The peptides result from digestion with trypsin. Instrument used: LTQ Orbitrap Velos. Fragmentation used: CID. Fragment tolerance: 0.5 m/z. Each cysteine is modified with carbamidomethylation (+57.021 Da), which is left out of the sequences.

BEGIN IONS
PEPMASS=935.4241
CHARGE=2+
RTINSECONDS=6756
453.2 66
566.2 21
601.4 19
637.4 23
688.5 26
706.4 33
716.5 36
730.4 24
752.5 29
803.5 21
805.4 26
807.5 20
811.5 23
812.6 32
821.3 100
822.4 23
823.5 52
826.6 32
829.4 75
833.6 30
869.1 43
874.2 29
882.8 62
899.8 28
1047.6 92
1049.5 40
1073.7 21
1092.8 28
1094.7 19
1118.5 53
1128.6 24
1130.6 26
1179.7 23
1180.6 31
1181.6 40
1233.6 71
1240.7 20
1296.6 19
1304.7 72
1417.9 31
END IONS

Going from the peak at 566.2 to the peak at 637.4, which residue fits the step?
Taking the difference yields 71.2, in agreement with alanine (A), residue mass 71.0.

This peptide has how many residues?
Length: 16 residues.

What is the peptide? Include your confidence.
1. CEYLADAIIDSYHNVS (99%)

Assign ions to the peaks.
- 453.2: b3
- 566.2: b4
- 601.4: y5-H2O
- 637.4: b5
- 688.5: y6-H2O
- 706.4: y6
- 752.5: b6
- 803.5: y7-H2O
- 805.4: b7-H2O
- 821.3: y7
- 822.4: y7 M+1
- 823.5: b7
- 833.6: b14++
- 1047.6: y9
- 1049.5: b9
- 1118.5: y10
- 1233.6: y11
- 1304.7: y12
- 1417.9: y13

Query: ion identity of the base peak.
The ion y7 gives the peak at m/z 821.3; it corresponds to the last 7 residues (DSYHNVS), charge 1+.

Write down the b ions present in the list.
b3, b4, b5, b6, b7, b9 and b14.